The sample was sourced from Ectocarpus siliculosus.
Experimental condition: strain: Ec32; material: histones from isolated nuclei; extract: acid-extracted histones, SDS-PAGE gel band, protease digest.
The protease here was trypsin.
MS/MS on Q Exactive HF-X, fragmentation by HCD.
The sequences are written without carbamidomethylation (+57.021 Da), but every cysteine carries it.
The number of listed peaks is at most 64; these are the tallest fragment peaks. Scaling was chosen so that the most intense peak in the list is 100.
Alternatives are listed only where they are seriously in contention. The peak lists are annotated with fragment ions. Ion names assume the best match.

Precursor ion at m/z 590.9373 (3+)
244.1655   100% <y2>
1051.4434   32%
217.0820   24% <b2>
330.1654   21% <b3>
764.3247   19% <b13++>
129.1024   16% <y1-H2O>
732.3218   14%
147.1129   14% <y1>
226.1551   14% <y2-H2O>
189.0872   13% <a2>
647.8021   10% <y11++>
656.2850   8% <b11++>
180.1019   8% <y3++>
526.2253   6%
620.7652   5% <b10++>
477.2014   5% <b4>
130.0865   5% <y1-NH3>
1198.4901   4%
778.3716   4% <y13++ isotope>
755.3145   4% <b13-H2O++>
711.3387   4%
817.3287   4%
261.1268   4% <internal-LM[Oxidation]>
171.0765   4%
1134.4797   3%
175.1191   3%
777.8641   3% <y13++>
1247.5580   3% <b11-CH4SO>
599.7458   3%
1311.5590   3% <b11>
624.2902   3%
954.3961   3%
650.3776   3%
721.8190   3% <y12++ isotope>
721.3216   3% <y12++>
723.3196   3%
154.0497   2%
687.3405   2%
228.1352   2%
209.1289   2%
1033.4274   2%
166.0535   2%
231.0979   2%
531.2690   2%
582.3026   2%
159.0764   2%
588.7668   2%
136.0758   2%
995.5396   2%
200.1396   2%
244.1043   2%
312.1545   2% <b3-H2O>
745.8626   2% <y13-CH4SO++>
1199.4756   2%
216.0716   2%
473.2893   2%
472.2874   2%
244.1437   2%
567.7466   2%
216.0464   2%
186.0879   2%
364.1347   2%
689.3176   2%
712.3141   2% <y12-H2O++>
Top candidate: SELM[Oxidation]PHREEDATDPK (prob. 0.99)
Modified residues: oxidation on M4
Formula: C72H115N21O29S
Mass error: +0.6 ppm
Backbone bonds with an ion: 8 of 14
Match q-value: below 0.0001
Protein match: 38 kDa ribosome-associated protein (38, D8LDG3)
Position in protein: 167-181
Taxon: Ectocarpus siliculosus
Precursor neutral mass: 1769.790 Da
Residues the ladder does not order: S1-E2, P5-D10